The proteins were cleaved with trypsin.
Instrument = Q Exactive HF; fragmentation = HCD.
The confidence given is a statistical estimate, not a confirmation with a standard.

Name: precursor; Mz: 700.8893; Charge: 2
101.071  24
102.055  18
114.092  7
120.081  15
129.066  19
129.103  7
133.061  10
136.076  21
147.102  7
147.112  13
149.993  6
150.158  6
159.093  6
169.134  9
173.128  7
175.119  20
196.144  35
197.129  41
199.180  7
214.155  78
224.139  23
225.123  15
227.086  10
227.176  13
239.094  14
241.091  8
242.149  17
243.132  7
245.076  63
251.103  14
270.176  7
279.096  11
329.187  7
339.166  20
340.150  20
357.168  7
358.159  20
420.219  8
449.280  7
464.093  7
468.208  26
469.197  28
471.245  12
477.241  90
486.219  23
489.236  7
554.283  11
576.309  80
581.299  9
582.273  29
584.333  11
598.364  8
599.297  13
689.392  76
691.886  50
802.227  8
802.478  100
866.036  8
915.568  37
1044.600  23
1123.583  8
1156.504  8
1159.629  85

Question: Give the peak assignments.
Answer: 175.119 [y1 +R], 420.219 [y4 +GST], 477.241 [y5 +G], 576.309 [y6 +V], 689.392 [y7 +L], 802.478 [y8 +L], 915.568 [y9 +I], 1044.600 [y10 +E], 1159.629 [y11 +D], 242.149 [b2 +QI], 486.219 [b4 +DE], 599.297 [b5 +I], 449.280 [y9-18^2+], 224.139 [b2-18], 225.123 [b2-17], 339.166 [b3-18], 340.150 [b3-17], 468.208 [b4-18], 469.197 [b4-17], 582.273 [b5-17], 101.071 [a1], 214.155 [a2], 691.886 [precursor-18^2+], 199.180 [internal IL-28], 227.176 [internal IL], 243.132 [internal EI], 245.076 [internal DE], 358.159 [internal IDE], 471.245 [internal IDEI], 102.055 [immonium E]

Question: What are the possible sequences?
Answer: QIDEILLVGGSTR
Confidence: very high, 99%